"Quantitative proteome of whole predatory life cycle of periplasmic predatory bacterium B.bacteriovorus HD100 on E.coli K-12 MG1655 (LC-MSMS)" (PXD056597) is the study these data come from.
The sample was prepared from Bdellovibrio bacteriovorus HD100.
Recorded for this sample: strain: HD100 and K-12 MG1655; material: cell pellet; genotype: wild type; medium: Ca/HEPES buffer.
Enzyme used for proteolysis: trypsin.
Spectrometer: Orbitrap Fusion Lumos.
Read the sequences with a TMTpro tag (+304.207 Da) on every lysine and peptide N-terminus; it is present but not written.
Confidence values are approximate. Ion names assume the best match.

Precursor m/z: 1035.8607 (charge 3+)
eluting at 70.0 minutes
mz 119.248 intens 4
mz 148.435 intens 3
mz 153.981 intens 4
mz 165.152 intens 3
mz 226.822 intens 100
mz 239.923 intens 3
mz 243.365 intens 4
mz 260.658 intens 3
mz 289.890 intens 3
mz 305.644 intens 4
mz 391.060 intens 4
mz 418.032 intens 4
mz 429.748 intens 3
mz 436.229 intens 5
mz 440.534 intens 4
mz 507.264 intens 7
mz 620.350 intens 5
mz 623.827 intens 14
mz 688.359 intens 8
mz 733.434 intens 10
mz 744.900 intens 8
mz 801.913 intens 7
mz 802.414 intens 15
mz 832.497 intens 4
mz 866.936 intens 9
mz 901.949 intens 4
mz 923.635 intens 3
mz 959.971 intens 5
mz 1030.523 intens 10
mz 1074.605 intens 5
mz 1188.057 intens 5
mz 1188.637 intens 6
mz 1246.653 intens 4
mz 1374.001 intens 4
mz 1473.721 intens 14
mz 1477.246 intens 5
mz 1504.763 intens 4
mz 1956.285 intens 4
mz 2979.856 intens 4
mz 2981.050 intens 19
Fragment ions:
  436.229 y(4)
  507.264 y(5)
  620.350 y(6)
  623.827 b(9)^2
  733.434 y(7)
  801.913 b(12)^2
  832.497 y(8)
  901.949 b(14)^2
  1074.605 y(11)
  1188.637 y(12)
  1246.653 b(9)
Proposed sequence: RPGAGPQYDQIDEADNGNAVIIAGFGR
Match confidence: good
Mods: only the fixed ones
Elemental formula: C128[13C]7H210N38[15N]2O44
Mass error: +0.1 ppm
Intensity explained: 21%
Bond coverage: 10 of 26
Precursor neutral mass: 3104.560 Da